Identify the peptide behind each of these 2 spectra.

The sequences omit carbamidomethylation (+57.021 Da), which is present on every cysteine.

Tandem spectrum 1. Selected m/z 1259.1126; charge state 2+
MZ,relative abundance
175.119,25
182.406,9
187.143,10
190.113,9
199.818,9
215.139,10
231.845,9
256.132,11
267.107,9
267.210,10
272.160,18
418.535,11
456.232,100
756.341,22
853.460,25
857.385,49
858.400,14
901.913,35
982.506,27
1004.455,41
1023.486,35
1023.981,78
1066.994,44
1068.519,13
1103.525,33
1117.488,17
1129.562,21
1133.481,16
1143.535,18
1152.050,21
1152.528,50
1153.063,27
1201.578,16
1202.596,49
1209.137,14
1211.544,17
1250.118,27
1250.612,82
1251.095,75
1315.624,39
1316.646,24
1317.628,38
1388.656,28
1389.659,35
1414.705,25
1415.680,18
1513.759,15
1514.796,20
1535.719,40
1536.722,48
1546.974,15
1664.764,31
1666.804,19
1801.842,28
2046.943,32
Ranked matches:
- TLGISPFHEFADVVFTANDSGHR (confidence 0.99)
Modified residues: none
Monoisotopic mass: 2516.2084 Da
Precursor error: +0.9 ppm
Backbone bonds with an ion: 16 of 22
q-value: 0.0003
Assignments: y4 = 456.232; prec-17(2+) = 1250.612; y18(2+) 13C = 1023.981; y11 = 1202.596; y8 = 857.385; y14 13C = 1536.722; y19(2+) = 1066.994; y9 = 1004.455; y14 = 1535.719; b12 = 1315.624; y12 = 1317.628; y13 13C = 1389.659; y18(2+) = 1023.486; y10 = 1103.525; y15 = 1664.764; y13 = 1388.656; y16 = 1801.842; prec-18(2+) = 1250.118; b9 = 982.506; y1 = 175.119; b13 = 1414.705; b8 = 853.460; y7 = 756.341; b10 = 1129.562; y21(2+) = 1152.050; y21-17(2+) = 1143.535; b3 = 272.160; b14 = 1513.759; a2 = 187.143; b2 = 215.139; internal HE = 267.107

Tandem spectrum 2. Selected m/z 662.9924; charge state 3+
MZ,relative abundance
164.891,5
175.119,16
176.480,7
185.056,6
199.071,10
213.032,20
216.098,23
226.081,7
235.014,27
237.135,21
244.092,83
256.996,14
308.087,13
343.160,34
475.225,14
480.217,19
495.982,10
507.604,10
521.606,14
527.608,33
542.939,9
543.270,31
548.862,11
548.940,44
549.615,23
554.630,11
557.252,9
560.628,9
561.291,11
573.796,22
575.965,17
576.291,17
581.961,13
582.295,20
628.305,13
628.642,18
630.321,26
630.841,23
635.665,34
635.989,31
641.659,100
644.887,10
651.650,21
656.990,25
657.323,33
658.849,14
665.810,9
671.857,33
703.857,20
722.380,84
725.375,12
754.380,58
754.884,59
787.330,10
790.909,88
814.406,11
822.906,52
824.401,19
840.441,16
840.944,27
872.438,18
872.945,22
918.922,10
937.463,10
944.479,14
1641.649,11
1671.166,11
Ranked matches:
- NEVHTM(ox)LGQSTEEIRAR (confidence 0.90)
Modified residues: oxidation on M6
Monoisotopic mass: 1985.9589 Da
Precursor error: -1.8 ppm
Backbone bonds with an ion: 7 of 16
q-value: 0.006
Assignments: prec-64(3+) = 641.659; y14-64(2+) = 790.909; y13-64(2+) = 722.380; b2 = 244.092; y13(2+) 13C = 754.884; y13(2+) = 754.380; y14(2+) = 822.906; y14(3+) = 548.940; b3 = 343.160; prec-17(3+) = 657.323; y12-64(2+) = 671.857; y15-64(2+) 13C = 840.944; prec-18(3+) = 656.990; a2 = 216.098; y15(2+) 13C = 872.945; y10(2+) = 573.796; y15(3+) 13C = 582.295; y12(2+) = 703.857; b4 = 480.217; y15(2+) = 872.438; y1 = 175.119; y15-64(2+) = 840.441; y8-17 = 944.479; y15(3+) = 581.961; b10(2+) = 557.252; b2-18 = 226.081

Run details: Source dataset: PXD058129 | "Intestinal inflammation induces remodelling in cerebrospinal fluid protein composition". The sample was taken from Mus musculus. Mice with colitis induced by dextran sodium sulfate were compared with control mice to test how peripheral intestinal inflammation changes cerebrospinal fluid protein composition. Label-free proteomics was run on single-animal CSF samples. CSF (20 µL) enriched with PreOmics ENRICH-iST kit, trypsin digestion, desalting; EASY-nLC 1000 C18 column, 100 min gradient, Q Exactive data-dependent acquisition, label-free. Sample conditions: material: cerebrospinal fluid; extract: ENRICH-iST bead enrichment. Enzyme used for proteolysis: trypsin. Mass spectrometer: Q Exactive.